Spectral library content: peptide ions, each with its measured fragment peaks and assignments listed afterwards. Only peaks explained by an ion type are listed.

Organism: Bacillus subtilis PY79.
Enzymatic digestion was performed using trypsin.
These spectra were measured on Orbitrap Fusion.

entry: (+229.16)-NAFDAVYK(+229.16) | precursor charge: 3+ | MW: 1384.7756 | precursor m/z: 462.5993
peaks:
(120.081, 0.22) (F immonium)|(136.076, 0.16) (Y immonium)|(230.171, 0.23) (tag ion)|(263.104, 0.02) (int. FD)|(344.214, 0.11) (b1)|(376.277, 0.47) (y1)|(387.257, 0.06) (a2)|(415.252, 0.24) (b2)|(534.326, 0.03) (a3)|(539.341, 0.63) (y2)|
(562.321, 0.10) (b3)|(638.407, 0.05) (y3)|(660.321, 0.02) (b4-NH3)|(677.348, 1.00) (b4)|(709.447, 0.01) (y4)|(720.390, 0.05) (a5)|(748.385, 0.27) (b5)|(819.457, 0.01) (a6)|(847.452, 0.02) (b6)
END
Match confidence: 0.99

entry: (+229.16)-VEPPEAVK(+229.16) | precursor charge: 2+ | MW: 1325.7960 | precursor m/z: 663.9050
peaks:
(195.113, 0.02) (int. PP)|(199.108, 0.04) (int. EP-CO)|(227.103, 0.05) (int. EP)|(230.171, 0.66) (tag ion)|(298.141, 0.07) (int. PEA)|(301.245, 0.30) (a1)|(306.146, 0.02) (int. EPP-H2O)|(324.156, 0.04) (int. EPP)|(329.240, 0.35) (b1)|(376.277, 0.31) (y1)|
(386.743, 0.05) (y5++)|(395.194, 0.09) (int. PPEA)|(397.209, 0.02) (int. PEAV)|(430.288, 0.23) (a2)|(458.283, 0.57) (b2)|(475.346, 0.15) (y2)|(494.262, 0.09) (int. PPEAV)|(546.383, 0.24) (y3)|(555.336, 0.07) (b3)|(654.902, 0.02) (parent-H2O++)|
(657.415, 0.03) (y4-H2O)|(675.426, 0.09) (y4)|(753.436, 0.02) (a5)|(772.479, 0.36) (y5)|(781.431, 0.11) (b5)|(824.472, 0.02) (a6)|(851.520, 0.02) (y6-H2O)|(852.468, 0.10) (b6)|(869.531, 1.00) (y6)|(923.542, 0.01) (a7)|
(951.537, 0.06) (b7)|(980.564, 0.13) (y7-H2O)|(998.574, 0.12) (y7)
END
Match confidence: 0.99

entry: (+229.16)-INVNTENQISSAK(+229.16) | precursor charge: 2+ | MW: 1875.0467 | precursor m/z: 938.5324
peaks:
(230.171, 1.00) (tag ion)|(315.261, 0.27) (a1)|(328.162, 0.02) (int. NVN)|(343.256, 0.25) (b1)|(376.278, 0.19) (y1)|(429.212, 0.02) (int. NVNT)|(429.305, 0.04) (a2)|(447.316, 0.12) (y2)|(457.300, 0.39) (b2)|(528.375, 0.14) (a3)|
(534.349, 0.13) (y3)|(556.370, 0.13) (b3)|(603.370, 0.03) (y4-H2O)|(621.381, 0.26) (y4)|(670.413, 0.15) (b4)|(734.468, 0.11) (y5)|(743.462, 0.03) (a5)|(771.460, 0.08) (b5)|(862.524, 0.05) (y6)|(872.511, 0.07) (a6)|
(900.507, 0.08) (b6)|(930.028, 0.07) (parent-NH3++)|(976.567, 0.08) (y7)|(1014.550, 0.11) (b7)|(1105.611, 0.06) (y8)|(1114.615, 0.03) (a8)|(1142.608, 0.12) (b8)|(1206.660, 0.07) (y9)|(1255.692, 0.05) (b9)
END
Match confidence: 0.99

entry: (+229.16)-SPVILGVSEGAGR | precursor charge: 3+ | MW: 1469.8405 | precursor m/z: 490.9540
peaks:
(171.113, 0.02) (int. LG)|(175.119, 0.07) (y1)|(187.108, 0.03) (int. VS)|(189.087, 0.03) (int. SE-CO)|(215.115, 0.06) (y2-NH3)|(217.083, 0.03) (int. SE)|(230.171, 0.17) (tag ion)|(232.141, 0.03) (y2)|(274.104, 0.06) (int. SEG)|(286.152, 0.02) (y3-NH3)|
(289.208, 0.03) (a1)|(303.179, 0.02) (y3)|(317.203, 0.22) (b1)|(343.174, 0.06) (y4-NH3)|(360.200, 0.32) (y4)|(386.262, 0.10) (a2)|(414.256, 0.03) (b2)|(471.233, 0.03) (y5-H2O)|(485.330, 0.27) (a3)|(489.244, 0.14) (y5)|
(513.325, 1.00) (b3)|(558.265, 0.02) (y6-H2O)|(559.250, 0.03) (y6-NH3)|(576.276, 0.57) (y6)|(598.415, 0.23) (a4)|(626.410, 0.97) (b4)|(675.344, 0.14) (y7)|(711.499, 0.02) (a5)|(714.356, 0.04) (y8-H2O)|(715.345, 0.03) (y8-NH3)|
(732.366, 0.63) (y8)|(739.494, 0.16) (b5)|(768.522, 0.03) (a6)|(796.516, 0.40) (b6)|(845.450, 0.19) (y9)
END
Match confidence: 0.99